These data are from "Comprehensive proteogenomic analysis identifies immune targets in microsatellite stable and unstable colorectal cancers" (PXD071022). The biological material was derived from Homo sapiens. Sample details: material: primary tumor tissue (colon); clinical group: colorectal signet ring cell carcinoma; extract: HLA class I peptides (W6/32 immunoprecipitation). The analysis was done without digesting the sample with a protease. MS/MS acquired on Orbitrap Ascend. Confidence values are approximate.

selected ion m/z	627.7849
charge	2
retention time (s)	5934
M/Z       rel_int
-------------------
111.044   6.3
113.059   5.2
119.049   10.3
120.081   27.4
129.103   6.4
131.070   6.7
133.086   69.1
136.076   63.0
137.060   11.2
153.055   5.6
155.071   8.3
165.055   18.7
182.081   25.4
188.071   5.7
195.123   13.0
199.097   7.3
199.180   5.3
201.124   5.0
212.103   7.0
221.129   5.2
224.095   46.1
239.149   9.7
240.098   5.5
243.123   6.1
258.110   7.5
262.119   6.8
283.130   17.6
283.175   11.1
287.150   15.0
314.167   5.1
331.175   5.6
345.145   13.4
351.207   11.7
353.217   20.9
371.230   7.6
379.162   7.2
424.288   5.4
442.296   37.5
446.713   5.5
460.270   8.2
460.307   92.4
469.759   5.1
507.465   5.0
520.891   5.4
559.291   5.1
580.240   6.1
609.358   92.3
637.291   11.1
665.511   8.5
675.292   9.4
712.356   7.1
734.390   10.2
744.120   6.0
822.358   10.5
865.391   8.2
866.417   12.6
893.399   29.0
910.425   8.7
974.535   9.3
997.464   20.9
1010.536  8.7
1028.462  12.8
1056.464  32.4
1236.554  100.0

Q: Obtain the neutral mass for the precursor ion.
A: Multiplying (m/z − 1.00728) by 2 gives a neutral mass of 1253.555 Da.

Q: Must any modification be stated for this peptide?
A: No modification to report.

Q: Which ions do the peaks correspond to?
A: y1 = 182.081, y2 = 345.145, y6 = 866.417, y7 = 997.464, b2 = 258.110, b7 = 910.425, b2-H2O = 240.098, b5-NH3 = 675.292, b6-NH3 = 822.358, b7-NH3 = 893.399, b7-H2O(2+) = 446.713, b8-NH3 = 1056.464, immonium F = 120.081, immonium Y = 136.076

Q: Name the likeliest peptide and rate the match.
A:
1) QEMFRFAYY - 99%

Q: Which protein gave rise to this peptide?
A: Gamma-secretase subunit APH-1B (APH1B, Q8WW43), residues 83 to 91.

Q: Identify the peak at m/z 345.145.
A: m/z 345.145 represents y2, namely the last 2 residues (YY), charge 1+.